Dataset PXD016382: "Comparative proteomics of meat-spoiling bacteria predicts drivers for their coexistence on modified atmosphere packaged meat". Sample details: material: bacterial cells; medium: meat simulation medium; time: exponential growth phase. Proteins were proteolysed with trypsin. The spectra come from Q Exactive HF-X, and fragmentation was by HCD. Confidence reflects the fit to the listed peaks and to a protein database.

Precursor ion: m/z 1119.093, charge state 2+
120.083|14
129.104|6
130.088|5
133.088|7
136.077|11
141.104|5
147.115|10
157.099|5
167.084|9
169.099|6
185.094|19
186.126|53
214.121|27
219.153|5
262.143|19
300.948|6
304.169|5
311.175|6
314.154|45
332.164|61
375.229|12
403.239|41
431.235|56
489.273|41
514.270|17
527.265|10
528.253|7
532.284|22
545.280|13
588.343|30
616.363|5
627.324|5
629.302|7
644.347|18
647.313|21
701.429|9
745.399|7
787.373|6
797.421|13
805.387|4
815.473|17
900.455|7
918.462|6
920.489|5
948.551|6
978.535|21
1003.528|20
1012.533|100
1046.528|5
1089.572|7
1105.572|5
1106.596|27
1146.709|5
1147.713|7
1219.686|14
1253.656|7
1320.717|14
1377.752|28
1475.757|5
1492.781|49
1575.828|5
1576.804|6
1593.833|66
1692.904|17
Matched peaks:
147.12: y1+ +K
262.14: y2+ +D
375.23: y3+ +L
489.27: y4+ +N
588.34: y5+ +V
701.43: y6+ +I
815.47: y7+ +N
978.54: y8+ +Y
1106.60: y9+ +Q
1219.69: y10+ +I
1377.75: y12+ +GT
1492.78: y13+ +N[+0.9840]
1593.83: y14+ +T
797.42: y14++
1692.90: y15+ +V
920.49: y16++ +F
1012.53: y18++ +PS
214.12: b2+ +NV
311.18: b3+ +P
545.28: b5+ +SF
644.35: b6+ +V
745.40: b7+ +T
129.10: y1-H2O+
130.09: y1-NH3+
1089.57: y9-NH3+
1475.76: y13-NH3+
1575.83: y14-H2O+
1576.80: y14-NH3+
1003.53: y18-H2O++
527.27: b5-H2O+
528.25: b5-NH3+
627.32: b6-NH3+
186.13: a2+
157.10: int. PS-CO
167.08: int. PS-H2O
185.09: int. PS
314.15: int. PSF-H2O
332.16: int. PSF
431.24: int. VPSF
532.28: int. PSFVT
647.31: int. PSFVTN[+0.9840]
120.08: imm(F)
136.08: imm(Y)
Possible peptides:
1) NVPSFVTN[+0.9840]GTIQYNIVNLDK [99%]
Modifications: deamidation on N8
Elemental formula: C100H157N25O33
Matched intensity: 84%
Backbone bonds with an ion: 17 of 19
Source protein: Phosphoglycerate dehydrogenase (KIJ07_06410, A0ABS7V3U0)
Protein's organism: Leuconostoc gelidum
Order not shown by the fragments: N1-V2, G9-T10